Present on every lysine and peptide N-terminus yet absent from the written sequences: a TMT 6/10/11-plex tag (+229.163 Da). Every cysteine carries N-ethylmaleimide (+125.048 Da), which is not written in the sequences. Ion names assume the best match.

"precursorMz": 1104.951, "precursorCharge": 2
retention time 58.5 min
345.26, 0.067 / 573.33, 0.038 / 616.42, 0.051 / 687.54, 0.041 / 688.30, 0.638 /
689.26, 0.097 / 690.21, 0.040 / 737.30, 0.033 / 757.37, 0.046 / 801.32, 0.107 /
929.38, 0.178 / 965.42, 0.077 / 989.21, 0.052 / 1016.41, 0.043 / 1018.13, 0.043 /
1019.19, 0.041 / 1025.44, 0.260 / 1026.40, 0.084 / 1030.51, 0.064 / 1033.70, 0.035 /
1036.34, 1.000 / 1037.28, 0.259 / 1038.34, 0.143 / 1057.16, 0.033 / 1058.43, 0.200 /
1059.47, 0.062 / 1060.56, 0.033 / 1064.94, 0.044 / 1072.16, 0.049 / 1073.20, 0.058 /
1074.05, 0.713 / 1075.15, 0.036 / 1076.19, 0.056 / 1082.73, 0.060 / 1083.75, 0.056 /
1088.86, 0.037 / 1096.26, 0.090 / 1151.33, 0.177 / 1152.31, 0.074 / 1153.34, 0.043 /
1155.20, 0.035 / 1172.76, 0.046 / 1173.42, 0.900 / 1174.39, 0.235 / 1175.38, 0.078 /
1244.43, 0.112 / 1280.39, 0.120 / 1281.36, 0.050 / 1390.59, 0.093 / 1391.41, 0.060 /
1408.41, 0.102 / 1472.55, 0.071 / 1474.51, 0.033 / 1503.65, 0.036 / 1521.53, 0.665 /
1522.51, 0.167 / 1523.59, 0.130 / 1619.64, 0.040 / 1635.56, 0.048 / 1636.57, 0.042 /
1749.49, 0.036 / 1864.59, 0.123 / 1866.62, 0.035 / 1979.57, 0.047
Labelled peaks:
737.30	y5
965.42	y6 +C
1036.34	y7 +A
1151.33	y8 +D
1280.39	y9 +E
1408.41	y10 +Q
1521.53	y11 +L
1864.59	y13 +CD
345.26	b1 +D
573.33	b2 +C
688.30	b3 +D
801.32	b4 +L
929.38	b5 +Q
1058.43	b6 +E
1173.42	b7 +D
1244.43	b8 +A
1472.55	b9 +C
1635.56	b10 +Y
1749.49	b11 +N
1503.65	y11-H2O
1619.64	y12-NH3
1030.51	a6
689.26	b3 13C
1037.28	y7 13C
1059.47	b6 13C
1152.31	y8 13C
1174.39	b7 13C
1281.36	y9 13C
1522.51	y11 13C
Peptide call: DCDLQEDACYNCGR (confidence 99%)
Monoisotopic mass: 2207.8761 Da
Bond coverage: 11 of 13
Stretches of unproven order: C12-R14

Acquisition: Source organism: Mus musculus. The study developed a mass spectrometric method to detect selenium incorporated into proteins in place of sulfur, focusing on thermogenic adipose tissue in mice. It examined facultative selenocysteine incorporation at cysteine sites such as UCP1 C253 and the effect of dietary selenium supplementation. Enzyme: trypsin. Instrument: LTQ Orbitrap Velos (fragmentation by CID). The fragment scans are low resolution (about ±0.5 m/z).